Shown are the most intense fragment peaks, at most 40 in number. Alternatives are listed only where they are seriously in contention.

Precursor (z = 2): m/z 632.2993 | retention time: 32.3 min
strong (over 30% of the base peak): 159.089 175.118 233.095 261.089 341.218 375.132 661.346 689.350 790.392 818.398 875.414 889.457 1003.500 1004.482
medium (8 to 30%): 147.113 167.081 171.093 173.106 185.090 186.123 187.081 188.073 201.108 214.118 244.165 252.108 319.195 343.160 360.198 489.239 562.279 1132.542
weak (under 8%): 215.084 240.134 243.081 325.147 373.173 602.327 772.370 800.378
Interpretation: MENVEVNEATK [confident, 99%]
Chemical formula: C51H86N14O21S
Monoisotopic mass: 1262.5813 Da
Error: +2.2 ppm
Bond coverage: 8 of 10
Measured neutral mass: 1262.584 Da
Labelled peaks:
790.392 → y7
233.095 → a2
1003.500 → y9
261.089 → b2
375.132 → b3
661.346 → y6
889.457 → y8
562.279 → y5
186.123 → internal-NV-CO
1132.542 → y10
319.195 → y3
147.113 → y1
343.160 → internal-ENV
214.118 → internal-NV
772.370 → y7-H2O
243.081 → b2-H2O
325.147 → internal-ENV-H2O

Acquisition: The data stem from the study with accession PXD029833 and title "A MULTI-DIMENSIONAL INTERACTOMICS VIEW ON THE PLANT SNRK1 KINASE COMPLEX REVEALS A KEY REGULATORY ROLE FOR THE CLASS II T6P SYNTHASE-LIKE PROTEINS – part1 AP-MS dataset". Sample source (organism): Arabidopsis thaliana. Digestion protease: trypsin.